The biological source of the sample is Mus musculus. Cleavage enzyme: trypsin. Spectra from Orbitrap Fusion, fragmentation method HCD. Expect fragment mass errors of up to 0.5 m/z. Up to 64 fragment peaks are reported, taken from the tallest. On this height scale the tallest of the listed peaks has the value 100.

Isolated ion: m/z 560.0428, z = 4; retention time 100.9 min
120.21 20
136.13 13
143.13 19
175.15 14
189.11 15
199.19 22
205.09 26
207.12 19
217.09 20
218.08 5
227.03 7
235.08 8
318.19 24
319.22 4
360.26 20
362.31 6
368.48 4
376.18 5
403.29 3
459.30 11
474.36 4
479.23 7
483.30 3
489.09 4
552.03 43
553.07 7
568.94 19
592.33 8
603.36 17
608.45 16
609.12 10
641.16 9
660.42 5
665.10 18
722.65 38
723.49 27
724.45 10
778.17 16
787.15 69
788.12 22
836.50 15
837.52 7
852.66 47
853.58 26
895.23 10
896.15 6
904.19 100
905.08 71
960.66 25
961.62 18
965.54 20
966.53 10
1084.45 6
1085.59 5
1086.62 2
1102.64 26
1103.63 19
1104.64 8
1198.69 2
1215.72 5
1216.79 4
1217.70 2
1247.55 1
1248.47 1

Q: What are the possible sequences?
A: FGIICMEDLIHEIYTVGKR
Estimated confidence: almost certain, 99%

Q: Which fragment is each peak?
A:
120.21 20 unknown
136.13 13 Y immonium
143.13 19 unknown
175.15 14 y(1)
189.11 15 unknown
199.19 22 unknown
205.09 26 b(2)
207.12 19 unknown
217.09 20 unknown
218.08 5 unknown
227.03 7 unknown
235.08 8 unknown
318.19 24 b(3)
319.22 4 unknown
360.26 20 y(3)
362.31 6 unknown
368.48 4 y(9) 3+
376.18 5 unknown
403.29 3 a(4)
459.30 11 y(4)
474.36 4 unknown
479.23 7 unknown
483.30 3 y(8) 2+
489.09 4 unknown
552.03 43 y(9) 2+
553.07 7 unknown
568.94 19 unknown
592.33 8 unknown
603.36 17 y(15) 3+
608.45 16 y(10) 2+
609.12 10 unknown
641.16 9 unknown
660.42 5 unknown
665.10 18 y(11) 2+
722.65 38 y(12) 2+
723.49 27 unknown
724.45 10 unknown
778.17 16 unknown
787.15 69 y(13) 2+
788.12 22 unknown
836.50 15 y(7)
837.52 7 y(7) M+1
852.66 47 y(14) 2+
853.58 26 unknown
895.23 10 unknown
896.15 6 unknown
904.19 100 y(15) 2+
905.08 71 unknown
960.66 25 y(16) 2+
961.62 18 unknown
965.54 20 y(8)
966.53 10 y(8) M+1
1084.45 6 unknown
1085.59 5 unknown
1086.62 2 unknown
1102.64 26 y(9)
1103.63 19 y(9) M+1
1104.64 8 unknown
1198.69 2 unknown
1215.72 5 y(10)
1216.79 4 y(10) M+1
1217.70 2 unknown
1247.55 1 unknown
1248.47 1 unknown

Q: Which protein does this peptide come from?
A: Large ribosomal subunit protein uL30 (Rpl7, P14148), residues 204 to 222.